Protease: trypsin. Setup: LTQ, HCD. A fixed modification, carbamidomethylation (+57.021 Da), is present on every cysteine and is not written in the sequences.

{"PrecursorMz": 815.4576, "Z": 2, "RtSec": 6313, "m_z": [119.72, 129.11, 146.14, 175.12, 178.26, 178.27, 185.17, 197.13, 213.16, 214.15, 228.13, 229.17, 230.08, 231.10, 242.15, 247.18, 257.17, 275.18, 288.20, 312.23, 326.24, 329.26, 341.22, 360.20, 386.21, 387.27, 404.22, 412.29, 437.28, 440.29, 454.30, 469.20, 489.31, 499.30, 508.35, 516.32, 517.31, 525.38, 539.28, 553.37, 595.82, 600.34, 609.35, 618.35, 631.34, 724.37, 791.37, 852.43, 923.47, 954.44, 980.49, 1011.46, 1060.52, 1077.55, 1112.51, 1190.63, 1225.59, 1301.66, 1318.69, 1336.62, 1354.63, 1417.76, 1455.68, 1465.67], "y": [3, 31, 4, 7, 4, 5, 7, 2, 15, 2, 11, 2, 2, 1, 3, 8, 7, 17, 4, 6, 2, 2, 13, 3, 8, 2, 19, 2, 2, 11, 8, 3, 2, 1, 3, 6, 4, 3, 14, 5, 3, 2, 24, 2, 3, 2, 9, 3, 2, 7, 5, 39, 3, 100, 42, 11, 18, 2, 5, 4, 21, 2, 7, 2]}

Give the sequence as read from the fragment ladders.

The neutral mass of the precursor (m/z 815.4576, 2+) is 1628.901 Da.

y series (read from the C-terminus; start 19.018, water plus a proton):
y1 175.12: +156.10 = R
y2 288.20: +113.08 = L/I
y? 609.35: +321.15 = an unresolved gap
y? 724.37: +115.02 = D
y? 852.43: +128.06 = Q
y? 923.47: +71.04 = A
y? 980.49: +57.02 = G
y? 1077.55: +97.06 = P
y? 1190.63: +113.08 = L/I
y? 1318.69: +128.06 = Q
y? 1417.76: +99.07 = V
Whole peptide (MH+) minus the last y ion: 212.15 = a mass that would fit L/I + V

The b series is read from the N-terminus and starts from a proton (1.007):
b2 213.16: +212.15 = a mass that would fit L/I + V
b3 312.23: +99.07 = V
b4 440.29: +128.06 = Q
b5 553.37: +113.08 = L/I

Sequence with mass gaps: <212.15>VQLPGAQD<321.15>LR. I and L are not distinguished.

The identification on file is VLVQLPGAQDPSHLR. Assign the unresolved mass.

The gap of 212.15 is VL, calculated 212.152.
The gap of 321.15 is PSH, calculated 321.144.
The whole peptide comes to 1628.900 Da, against 1628.901 measured.

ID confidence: 99%
Fragment assignments: 175.12 -> y_1+, 288.20 -> y_2+, 609.35 -> y_5+, 724.37 -> y_6+, 852.43 -> y_7+, 923.47 -> y_8+, 980.49 -> y_9+, 1077.55 -> y_10+, 539.28 -> y_10++, 1190.63 -> y_11+, 595.82 -> y_11++, 1318.69 -> y_12+, 1417.76 -> y_13+, 213.16 -> b_2+, 312.23 -> b_3+, 440.29 -> b_4+, 553.37 -> b_5+, 1060.52 -> y_10-NH3+, 1301.66 -> y_12-NH3+, 185.17 -> a_2+, 412.29 -> a_4+, 525.38 -> a_5+, 214.15 -> internal QL-CO, 228.13 -> internal VQ, 242.15 -> internal QL, 341.22 -> internal LVQ, 454.30 -> internal LVQL, 469.20 -> internal PGAQD